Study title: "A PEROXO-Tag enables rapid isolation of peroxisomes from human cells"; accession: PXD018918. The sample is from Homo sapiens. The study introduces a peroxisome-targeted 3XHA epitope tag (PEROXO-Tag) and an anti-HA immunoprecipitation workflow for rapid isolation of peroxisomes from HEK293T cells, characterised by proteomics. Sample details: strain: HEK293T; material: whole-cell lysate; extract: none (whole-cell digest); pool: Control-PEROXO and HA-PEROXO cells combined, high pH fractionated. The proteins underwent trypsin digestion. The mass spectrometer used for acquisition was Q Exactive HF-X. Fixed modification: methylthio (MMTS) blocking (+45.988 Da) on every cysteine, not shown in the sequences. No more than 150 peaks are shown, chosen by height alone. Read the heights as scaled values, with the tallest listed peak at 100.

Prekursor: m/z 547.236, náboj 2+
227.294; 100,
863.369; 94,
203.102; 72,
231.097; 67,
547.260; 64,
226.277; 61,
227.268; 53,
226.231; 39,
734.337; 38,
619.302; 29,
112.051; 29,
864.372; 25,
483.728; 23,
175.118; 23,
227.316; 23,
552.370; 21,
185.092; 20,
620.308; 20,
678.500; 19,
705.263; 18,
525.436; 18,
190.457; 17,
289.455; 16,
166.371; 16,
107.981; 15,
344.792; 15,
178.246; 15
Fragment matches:
  175.118 y1
  203.102 a2
  231.097 b2
  619.302 y5
  620.308 y5 M+1
  734.337 y6
  863.369 y7
  864.372 y7 M+1
What it could be:
1) TEEDSEEVR - 99%
Mods: none
Elemental formula: C42H68N12O22
Calculated monoisotopic mass: 1092.4571 Da
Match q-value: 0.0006